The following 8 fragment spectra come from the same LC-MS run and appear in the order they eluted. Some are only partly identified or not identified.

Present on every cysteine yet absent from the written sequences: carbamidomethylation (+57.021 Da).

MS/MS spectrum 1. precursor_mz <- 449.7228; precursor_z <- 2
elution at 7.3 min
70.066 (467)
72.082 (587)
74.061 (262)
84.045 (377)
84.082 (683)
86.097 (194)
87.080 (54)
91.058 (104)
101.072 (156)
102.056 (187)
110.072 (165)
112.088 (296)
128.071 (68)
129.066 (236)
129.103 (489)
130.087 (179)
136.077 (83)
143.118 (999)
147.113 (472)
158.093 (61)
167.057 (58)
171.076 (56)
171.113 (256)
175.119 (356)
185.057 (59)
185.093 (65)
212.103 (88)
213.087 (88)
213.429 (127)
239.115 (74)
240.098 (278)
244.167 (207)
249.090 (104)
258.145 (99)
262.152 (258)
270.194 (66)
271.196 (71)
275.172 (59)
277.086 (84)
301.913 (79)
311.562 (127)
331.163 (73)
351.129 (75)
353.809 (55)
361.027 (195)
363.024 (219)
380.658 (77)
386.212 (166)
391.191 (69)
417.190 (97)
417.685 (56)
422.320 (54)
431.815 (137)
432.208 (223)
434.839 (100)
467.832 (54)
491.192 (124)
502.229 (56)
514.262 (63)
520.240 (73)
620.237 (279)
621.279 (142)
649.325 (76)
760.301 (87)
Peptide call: none found

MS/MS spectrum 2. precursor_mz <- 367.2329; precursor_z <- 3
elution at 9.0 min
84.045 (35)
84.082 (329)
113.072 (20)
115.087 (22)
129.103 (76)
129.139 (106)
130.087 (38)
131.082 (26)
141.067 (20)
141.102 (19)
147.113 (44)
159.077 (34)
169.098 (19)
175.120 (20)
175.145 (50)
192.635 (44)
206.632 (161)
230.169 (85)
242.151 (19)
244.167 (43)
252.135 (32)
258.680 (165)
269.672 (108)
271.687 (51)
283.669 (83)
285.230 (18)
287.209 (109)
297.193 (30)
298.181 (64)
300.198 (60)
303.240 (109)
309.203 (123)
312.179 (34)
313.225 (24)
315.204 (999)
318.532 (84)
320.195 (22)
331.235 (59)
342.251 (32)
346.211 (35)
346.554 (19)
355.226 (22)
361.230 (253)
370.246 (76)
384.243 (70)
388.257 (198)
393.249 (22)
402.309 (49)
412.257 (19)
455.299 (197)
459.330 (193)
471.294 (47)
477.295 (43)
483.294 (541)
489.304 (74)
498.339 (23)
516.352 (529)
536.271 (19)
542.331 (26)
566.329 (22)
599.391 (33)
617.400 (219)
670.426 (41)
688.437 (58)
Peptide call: unassigned

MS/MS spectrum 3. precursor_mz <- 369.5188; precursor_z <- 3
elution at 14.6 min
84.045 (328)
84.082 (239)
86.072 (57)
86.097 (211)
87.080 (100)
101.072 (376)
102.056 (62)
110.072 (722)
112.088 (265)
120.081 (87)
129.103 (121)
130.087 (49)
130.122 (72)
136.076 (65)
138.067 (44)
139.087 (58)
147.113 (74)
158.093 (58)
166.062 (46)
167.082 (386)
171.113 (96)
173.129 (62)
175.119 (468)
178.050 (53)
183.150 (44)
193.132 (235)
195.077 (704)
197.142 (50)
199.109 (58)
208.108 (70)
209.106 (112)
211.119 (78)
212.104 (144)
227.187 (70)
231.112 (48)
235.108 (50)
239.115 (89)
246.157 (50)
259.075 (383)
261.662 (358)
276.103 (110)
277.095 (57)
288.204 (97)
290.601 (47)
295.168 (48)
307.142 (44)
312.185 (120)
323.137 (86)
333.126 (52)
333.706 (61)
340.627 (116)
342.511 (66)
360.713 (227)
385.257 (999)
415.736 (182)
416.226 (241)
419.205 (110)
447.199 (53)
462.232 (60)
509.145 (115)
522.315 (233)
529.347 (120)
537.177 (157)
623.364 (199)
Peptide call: no reliable match

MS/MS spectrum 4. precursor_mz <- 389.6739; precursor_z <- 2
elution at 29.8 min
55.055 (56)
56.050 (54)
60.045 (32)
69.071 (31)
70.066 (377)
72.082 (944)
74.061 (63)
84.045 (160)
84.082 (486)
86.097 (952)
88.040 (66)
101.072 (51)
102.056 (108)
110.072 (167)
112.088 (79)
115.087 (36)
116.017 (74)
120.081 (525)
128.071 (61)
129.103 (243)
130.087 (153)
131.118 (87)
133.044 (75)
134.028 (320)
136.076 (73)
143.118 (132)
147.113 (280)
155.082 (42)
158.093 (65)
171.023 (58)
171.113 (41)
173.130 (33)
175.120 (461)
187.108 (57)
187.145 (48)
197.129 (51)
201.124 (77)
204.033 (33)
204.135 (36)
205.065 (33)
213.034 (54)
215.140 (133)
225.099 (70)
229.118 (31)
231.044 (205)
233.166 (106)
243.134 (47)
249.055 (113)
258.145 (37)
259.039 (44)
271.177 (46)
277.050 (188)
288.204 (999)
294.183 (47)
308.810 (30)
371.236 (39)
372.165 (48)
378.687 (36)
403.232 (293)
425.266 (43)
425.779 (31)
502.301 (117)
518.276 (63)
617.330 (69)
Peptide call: no peptide assigned

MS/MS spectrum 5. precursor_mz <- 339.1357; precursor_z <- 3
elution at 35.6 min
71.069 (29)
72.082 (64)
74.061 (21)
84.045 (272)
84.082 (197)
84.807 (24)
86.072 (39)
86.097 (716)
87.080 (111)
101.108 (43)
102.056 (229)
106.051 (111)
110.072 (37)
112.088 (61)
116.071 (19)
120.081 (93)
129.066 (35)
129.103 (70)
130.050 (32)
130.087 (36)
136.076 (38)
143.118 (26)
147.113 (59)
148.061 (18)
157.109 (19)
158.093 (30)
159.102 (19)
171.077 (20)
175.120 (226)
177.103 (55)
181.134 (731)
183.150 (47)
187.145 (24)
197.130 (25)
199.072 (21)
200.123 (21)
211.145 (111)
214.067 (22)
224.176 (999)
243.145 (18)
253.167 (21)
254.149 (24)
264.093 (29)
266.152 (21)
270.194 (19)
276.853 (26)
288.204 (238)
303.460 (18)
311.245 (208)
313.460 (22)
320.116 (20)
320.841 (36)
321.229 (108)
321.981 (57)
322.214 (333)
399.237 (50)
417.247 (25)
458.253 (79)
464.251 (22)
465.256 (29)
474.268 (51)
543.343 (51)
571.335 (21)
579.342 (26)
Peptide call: unidentified

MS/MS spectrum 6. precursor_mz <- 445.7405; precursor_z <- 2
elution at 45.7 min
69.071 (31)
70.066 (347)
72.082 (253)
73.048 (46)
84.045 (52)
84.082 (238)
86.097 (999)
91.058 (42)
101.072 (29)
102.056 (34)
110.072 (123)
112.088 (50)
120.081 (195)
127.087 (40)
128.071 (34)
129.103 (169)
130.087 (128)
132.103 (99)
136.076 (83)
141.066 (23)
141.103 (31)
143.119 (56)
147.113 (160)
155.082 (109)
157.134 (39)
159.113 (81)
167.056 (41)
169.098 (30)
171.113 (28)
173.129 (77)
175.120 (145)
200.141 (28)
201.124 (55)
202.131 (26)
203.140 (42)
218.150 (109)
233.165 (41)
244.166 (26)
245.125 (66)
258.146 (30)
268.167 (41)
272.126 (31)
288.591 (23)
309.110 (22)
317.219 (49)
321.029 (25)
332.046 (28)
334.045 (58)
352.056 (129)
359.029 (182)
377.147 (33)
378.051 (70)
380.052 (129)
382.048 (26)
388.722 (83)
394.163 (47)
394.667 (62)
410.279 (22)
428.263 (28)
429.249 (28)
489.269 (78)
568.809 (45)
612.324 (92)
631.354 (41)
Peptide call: not identified

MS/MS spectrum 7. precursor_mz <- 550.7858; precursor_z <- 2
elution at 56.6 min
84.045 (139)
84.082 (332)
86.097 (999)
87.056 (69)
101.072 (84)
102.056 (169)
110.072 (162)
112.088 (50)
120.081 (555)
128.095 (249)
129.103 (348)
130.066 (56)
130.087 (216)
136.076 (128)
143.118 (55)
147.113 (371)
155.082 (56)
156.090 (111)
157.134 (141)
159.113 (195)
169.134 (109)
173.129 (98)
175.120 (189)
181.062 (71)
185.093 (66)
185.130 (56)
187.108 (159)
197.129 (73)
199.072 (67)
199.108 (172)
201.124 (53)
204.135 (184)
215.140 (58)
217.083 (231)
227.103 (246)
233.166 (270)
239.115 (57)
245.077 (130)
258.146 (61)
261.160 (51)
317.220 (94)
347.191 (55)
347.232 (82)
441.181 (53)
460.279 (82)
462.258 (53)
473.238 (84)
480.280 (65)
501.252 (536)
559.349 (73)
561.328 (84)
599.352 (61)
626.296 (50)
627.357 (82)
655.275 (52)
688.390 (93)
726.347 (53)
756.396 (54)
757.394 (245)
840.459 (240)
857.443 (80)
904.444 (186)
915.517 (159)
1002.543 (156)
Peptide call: none found
Part of the spectrum fits: VSGGLEVLAEK [z=2] - y1 147.113, b2 187.108, y3 347.191, y4 460.279, y5 559.349, y6 688.390, y9 915.517, y10 1002.543

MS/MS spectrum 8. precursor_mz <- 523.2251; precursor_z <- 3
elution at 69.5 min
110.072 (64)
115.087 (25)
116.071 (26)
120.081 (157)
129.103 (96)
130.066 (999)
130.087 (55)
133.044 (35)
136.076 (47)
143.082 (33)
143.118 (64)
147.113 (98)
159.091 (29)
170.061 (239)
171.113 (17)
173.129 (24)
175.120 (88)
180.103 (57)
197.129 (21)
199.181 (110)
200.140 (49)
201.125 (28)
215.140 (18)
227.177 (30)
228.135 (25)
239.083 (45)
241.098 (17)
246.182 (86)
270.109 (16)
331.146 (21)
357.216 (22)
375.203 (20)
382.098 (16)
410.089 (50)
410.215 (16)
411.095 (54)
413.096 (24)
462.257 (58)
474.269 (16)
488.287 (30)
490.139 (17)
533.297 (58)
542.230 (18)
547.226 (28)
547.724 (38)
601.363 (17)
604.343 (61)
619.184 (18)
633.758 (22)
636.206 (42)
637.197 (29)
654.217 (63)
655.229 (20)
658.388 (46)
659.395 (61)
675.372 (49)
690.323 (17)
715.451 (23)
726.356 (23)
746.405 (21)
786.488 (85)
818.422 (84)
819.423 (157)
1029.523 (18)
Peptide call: unknown

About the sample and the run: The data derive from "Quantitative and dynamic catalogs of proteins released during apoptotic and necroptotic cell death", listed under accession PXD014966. Sample species: Homo sapiens. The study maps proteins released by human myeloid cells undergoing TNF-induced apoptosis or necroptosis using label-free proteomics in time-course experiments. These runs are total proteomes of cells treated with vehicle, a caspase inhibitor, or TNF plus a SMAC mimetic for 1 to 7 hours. Conditions of this sample: time: 7 h; method: label-free. Protein digestion was performed with trypsin. MS/MS fragmentation: HCD.